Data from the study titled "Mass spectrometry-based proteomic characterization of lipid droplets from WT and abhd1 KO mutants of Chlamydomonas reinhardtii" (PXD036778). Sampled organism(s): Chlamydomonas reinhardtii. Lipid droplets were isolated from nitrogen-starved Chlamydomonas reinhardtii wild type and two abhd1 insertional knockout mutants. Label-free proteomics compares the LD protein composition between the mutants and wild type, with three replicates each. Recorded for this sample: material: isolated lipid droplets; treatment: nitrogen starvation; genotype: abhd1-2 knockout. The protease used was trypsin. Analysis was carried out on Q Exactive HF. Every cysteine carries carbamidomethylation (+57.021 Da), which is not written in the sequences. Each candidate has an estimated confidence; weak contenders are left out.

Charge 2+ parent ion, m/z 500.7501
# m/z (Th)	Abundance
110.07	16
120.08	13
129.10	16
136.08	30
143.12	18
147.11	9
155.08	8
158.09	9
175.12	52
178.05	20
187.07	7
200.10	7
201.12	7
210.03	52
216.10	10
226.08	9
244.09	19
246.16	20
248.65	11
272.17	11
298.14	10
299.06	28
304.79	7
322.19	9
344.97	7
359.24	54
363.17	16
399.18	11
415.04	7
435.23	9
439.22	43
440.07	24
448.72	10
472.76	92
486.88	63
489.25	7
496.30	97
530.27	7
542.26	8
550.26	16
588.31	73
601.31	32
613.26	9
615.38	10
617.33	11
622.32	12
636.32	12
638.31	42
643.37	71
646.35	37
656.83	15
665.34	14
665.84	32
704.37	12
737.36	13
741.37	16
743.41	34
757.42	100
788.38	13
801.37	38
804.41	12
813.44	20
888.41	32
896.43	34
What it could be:
  NENFHIAR, firm
Chemical formula: C43H65N15O13 | Theoretical neutral mass: 999.4886 Da | Precursor mass error: -3.0 ppm | Bonds covered: 6 of 7 | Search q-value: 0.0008 | From protein: Phosphodiesterase (CHLRE_13g603000v5, A0A2K3D180) | Precursor neutral mass: 999.486 Da
Labelled peaks:
m/z 110.07: imm H
m/z 120.08: imm F
m/z 158.09: y1-NH3
m/z 175.12: y1
m/z 216.10: a2
m/z 226.08: b2-H2O
m/z 244.09: b2
m/z 246.16: y2
m/z 248.65: y4++
m/z 322.19: y5++
m/z 359.24: y3
m/z 399.18: internal NFH
m/z 496.30: y4
m/z 643.37: y5
m/z 757.42: y6